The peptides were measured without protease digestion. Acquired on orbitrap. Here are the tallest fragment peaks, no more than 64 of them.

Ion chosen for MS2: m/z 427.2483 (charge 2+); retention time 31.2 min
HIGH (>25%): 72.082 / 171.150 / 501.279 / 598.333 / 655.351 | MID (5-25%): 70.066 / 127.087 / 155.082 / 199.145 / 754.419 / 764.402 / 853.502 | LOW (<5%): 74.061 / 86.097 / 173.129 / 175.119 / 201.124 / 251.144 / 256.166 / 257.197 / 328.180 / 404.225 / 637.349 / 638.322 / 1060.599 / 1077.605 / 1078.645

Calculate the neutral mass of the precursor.
Neutral mass = 2 × (m/z − 1.00728) = 852.482 Da.

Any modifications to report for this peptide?
Modifications to report: none.

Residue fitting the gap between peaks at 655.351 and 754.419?
Delta = 99.068; match: valine (V) (residue mass 99.068).

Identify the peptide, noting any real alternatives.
{"VVGPPGATR": "99%"}

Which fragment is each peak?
{"175.119": "y1", "404.225": "y4", "501.279": "y5", "251.144": "y5 2+", "598.333": "y6", "655.351": "y7", "328.180": "y7 2+", "754.419": "y8", "199.145": "b2", "256.166": "b3", "637.349": "y7-H2O", "638.322": "y7-NH3", "171.150": "a2", "127.087": "int(GP-CO)", "155.082": "int(GP)", "70.066": "imm. P", "72.082": "imm. V", "74.061": "imm. T"}

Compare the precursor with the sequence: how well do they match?
theoretical_mz=427.2482; error=+0.3 ppm.

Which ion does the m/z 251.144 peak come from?
The ion y5 2+ gives the peak at m/z 251.144; it corresponds to the last 5 residues (PGATR), charge 2+.

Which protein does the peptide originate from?
BTB/POZ domain-containing protein 6 (BTBD6, Q96KE9), residues 141 to 149.

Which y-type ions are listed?
y1, y4, y5, y6, y7 and y8.